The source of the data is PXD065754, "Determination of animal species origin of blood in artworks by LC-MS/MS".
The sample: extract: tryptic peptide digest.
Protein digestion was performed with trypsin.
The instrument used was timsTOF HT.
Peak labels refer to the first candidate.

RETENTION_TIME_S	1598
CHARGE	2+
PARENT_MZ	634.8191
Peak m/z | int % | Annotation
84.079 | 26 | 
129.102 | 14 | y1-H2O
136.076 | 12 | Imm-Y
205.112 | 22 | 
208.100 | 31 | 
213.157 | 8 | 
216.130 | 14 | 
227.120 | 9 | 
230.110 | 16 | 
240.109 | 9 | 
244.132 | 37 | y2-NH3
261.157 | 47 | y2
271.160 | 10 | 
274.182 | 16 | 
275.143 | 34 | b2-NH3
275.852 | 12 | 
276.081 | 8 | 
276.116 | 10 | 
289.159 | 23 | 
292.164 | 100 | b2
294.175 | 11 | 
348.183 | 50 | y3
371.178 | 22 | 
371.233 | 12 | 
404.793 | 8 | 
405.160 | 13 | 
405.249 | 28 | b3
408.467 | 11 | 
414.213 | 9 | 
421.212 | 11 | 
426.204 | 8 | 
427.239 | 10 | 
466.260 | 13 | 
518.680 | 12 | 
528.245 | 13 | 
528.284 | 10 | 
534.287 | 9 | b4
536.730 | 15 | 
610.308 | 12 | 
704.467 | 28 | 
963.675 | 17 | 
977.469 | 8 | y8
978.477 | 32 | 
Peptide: YKIENC[Carbamidomethyl]LSNK
Confidence: 99%
Monoisotopic mass: 1267.6231 Da
Intensity explained: 41%
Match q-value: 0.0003
Source protein: Alpha-2-macroglobulin (A2M, A0ABI7YCN6)
Residues: 547-556
Protein's organism: Felis catus
Measured neutral mass: 1267.624 Da
Order not fixed by the main ion series: Y1-K2, N5-L7, N9-K10